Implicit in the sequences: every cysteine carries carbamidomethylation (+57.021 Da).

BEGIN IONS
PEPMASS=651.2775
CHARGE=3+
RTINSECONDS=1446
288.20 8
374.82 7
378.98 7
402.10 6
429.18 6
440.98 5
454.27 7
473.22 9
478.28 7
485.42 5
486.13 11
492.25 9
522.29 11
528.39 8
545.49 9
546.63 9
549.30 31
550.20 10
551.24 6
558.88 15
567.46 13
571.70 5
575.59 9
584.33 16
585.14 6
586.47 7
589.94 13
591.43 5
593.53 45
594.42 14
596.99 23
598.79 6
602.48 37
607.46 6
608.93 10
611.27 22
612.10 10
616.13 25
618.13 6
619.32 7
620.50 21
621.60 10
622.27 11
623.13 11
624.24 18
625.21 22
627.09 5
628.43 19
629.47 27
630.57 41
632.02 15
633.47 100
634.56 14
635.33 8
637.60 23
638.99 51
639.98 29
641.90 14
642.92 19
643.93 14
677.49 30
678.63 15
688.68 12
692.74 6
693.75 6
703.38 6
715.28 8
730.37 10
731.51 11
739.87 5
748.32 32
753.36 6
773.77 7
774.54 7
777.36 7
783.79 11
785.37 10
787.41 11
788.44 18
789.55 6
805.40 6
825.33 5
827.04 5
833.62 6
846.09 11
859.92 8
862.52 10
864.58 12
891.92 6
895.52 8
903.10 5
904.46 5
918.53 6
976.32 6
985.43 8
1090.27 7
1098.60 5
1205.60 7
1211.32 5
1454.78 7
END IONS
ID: EGGGSGGGGGGGSDGSAAQGLM(+15.99)GR
How sure: good, 90%
Other contenders: none found
Mods: oxidation on M22 | Formula: C72H118N28O34S | Calculated monoisotopic mass: 1950.8086 Da | Explained intensity: 21% | Bonds covered: 7 of 23 | Neutral mass: 1950.811 Da
Marked peaks: {"b17^2+": 602.48, "y7": 748.32, "y5": 549.30, "y6": 677.49, "b18-H2O^2+": 629.47, "b9": 616.13, "y6 M+1": 678.63, "b16^2+": 567.46, "b14-H2O^2+": 486.13, "b21^2+ or b12": 787.41, "b11 or y7-H2O": 730.37, "y5 M+1": 550.20, "y4": 492.25, "y3": 378.98, "y7^2+": 374.82}

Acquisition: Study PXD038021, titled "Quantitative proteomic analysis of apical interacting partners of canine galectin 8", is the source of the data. organism=Canis lupus familiaris. Conditions of this sample: treatment: GST-galectin 8 pull-down; extract: apical biotinylation and two-step affinity purification. Enzyme used for proteolysis: trypsin. Mass spectrometer LTQ Orbitrap Elite, fragmentation CID. Low-resolution MS/MS; allow 0.5 m/z on fragment masses.